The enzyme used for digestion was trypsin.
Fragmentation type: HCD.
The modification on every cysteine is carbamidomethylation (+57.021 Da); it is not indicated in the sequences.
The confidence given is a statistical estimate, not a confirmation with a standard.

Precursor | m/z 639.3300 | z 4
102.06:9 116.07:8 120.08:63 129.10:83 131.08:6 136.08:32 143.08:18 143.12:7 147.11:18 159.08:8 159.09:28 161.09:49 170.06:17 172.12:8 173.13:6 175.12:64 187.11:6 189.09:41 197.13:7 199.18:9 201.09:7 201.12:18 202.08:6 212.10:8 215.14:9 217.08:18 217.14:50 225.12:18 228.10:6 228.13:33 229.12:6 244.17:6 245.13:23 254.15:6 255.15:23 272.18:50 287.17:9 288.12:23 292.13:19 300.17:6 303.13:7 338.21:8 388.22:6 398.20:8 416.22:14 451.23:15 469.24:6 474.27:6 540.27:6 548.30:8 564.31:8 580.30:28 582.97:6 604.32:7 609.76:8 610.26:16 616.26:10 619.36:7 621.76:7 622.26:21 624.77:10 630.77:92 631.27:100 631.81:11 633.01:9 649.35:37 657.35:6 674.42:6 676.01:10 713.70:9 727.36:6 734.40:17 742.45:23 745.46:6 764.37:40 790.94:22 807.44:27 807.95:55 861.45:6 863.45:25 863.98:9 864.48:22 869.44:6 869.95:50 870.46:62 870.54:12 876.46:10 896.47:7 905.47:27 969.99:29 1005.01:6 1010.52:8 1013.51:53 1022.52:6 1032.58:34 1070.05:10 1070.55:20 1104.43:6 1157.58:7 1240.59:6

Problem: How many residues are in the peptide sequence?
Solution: It has 24 residues.

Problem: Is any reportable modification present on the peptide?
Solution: No, there is none to report.

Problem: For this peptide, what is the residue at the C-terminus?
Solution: Residue: lysine (K).

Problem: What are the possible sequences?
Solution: TSGGLLSEAPNEKLFFVDTGSKEK (confidence 0.99)

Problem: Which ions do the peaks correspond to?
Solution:
129.10  y1-H2O
120.08  imm F
870.46  y15++ isotope
1013.51  y18++
869.95  y15++
161.09  a2
189.09  b2
764.37  y7
649.35  y6
228.13  internal GGL
969.99  y17++
580.30  y15+++
905.47  y16++
863.45  y8
288.12  internal SEA
1070.55  y19++ isotope
147.11  y1
416.22  b5
676.01  y18+++
1070.05  y19++
713.70  y19+++
102.06  imm E
1010.52  y9
548.30  y5
398.20  b5-H2O
303.13  b4
1157.58  y10
896.47  y16-H2O++
388.22  a5
228.10  b3-H2O
727.36  b8-H2O
469.24  internal PNEK
861.45  y15-NH3++
202.08  internal SGG

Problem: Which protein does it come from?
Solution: Ribosome biogenesis protein NOP53 (NOP53, Q9NZM5), residues 73 to 96.

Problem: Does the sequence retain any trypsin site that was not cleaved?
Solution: 2 found, after K13 and K22.

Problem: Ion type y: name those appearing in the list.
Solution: y1, y5, y6, y7, y8, y9, y10, y15, y16, y17, y18 and y19.